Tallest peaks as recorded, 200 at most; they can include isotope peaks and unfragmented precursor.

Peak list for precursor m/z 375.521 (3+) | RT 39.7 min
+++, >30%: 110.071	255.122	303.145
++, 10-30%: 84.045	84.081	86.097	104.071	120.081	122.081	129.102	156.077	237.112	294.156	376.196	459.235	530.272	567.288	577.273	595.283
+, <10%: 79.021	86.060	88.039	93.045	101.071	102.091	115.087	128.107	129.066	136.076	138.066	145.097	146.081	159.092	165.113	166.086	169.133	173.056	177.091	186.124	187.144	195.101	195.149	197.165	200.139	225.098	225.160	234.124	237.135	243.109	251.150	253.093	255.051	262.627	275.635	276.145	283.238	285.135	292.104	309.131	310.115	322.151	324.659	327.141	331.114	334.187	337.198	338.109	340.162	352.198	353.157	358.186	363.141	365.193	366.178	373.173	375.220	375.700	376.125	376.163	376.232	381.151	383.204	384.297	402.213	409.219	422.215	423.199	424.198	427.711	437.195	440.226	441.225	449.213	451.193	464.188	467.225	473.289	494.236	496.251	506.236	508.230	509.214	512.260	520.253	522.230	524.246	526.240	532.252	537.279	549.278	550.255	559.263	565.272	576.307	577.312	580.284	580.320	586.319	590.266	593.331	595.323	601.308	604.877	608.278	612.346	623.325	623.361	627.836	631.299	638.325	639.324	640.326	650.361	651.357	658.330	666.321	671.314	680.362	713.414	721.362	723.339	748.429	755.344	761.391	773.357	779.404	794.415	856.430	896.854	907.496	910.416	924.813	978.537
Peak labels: 166.086 -> y1+, 303.145 -> y2+, 402.213 -> y3+, 459.235 -> y4+, 530.272 -> y5+, 601.308 -> y6+, 658.330 -> y7+, 773.357 -> y8+, 910.416 -> y9+, 352.198 -> b3+, 467.225 -> b4+, 524.246 -> b5+, 262.627 -> b5++, 595.283 -> b6+, 666.321 -> b7+, 723.339 -> b8+, 285.135 -> y2-H2O+, 441.225 -> y4-H2O+, 755.344 -> y8-H2O+, 334.187 -> b3-H2O+, 449.213 -> b4-H2O+, 506.236 -> b5-H2O+, 577.273 -> b6-H2O+, 324.659 -> b7-H2O++, 187.144 -> a2+, 496.251 -> a5+, 567.288 -> a6+, 638.325 -> a7+, 294.156 -> GVH internal, 310.115 -> HDG internal, 365.193 -> AGVH internal, 366.178 -> IHD internal, 381.151 -> HDGA internal, 423.199 -> IHDG internal, 86.097 -> imm L/I, 88.039 -> imm D, 110.071 -> imm H, 120.081 -> imm F, 639.324 -> a7+ isotope, 640.326 -> a7+ 2nd isotope
Best match: TIHDGAAGVHF (prob. 0.99)
Molecular formula: C50H73N15O15; Calculated monoisotopic mass: 1123.5411 Da; Matched intensity: 43%; Bonds covered: 9 of 10; Source protein: Heterogeneous nuclear ribonucleoprotein F (HNRNPF, P52597); Location: 35-45; Organism: Homo sapiens
Likely interfering peptide: FAKELQRSF/3 at m/z 375.87, with 409.219 -> y3+, 537.279 -> y4+, 650.361 -> y5+, 779.404 -> y6+, 907.496 -> y7+, 978.537 -> y8+

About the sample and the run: Species in the dataset: Homo sapiens and Human immunodeficiency virus 1. Recorded for this sample: strain: CD4.221-C*12:02; material: B lymphoblastoid cells; treatment: HIV-1 NL4-3 PolV472A infection; genotype: virus Pol V472A mutant; time: 3 days post infection; extract: HLA class I peptides (W6/32 immunoprecipitation); fraction: odd fraction pool. The analysis was done without digesting the sample with a protease. The instrument was Q Exactive HF.